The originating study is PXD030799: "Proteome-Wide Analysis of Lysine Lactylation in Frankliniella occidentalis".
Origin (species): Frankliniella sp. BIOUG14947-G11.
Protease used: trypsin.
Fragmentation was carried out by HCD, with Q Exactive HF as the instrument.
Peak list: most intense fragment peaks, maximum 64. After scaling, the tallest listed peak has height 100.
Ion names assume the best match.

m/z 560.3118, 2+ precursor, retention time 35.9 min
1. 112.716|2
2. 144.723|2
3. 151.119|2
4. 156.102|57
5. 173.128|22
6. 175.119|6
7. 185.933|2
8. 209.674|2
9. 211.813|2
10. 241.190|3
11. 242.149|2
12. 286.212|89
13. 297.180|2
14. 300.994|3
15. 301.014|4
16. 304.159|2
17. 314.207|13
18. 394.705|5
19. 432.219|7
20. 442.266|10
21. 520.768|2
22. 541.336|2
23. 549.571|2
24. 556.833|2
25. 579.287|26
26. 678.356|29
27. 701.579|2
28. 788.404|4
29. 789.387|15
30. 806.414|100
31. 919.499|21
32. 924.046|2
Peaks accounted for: a1 (173.128), y1 (175.119), int IQ (242.149), a2 (286.212), b2-NH3 (297.180), y2 (304.159), b2 (314.207), y6-H2O^2 (394.705), y3 (432.219), b3 (442.266), b4 (541.336), y4 (579.287), y5 (678.356), y6-H2O (788.404), y6-NH3 (789.387), y6 (806.414), y7 (919.499)
Assignment: K(+72.02)IQVFQER
ID confidence: 90%
Formula: C50H82N14O15
Mass error: +0.6 ppm
Matched intensity: 80%
Neutral mass: 1118.609 Da
Peptide ends: one end was not made by the enzyme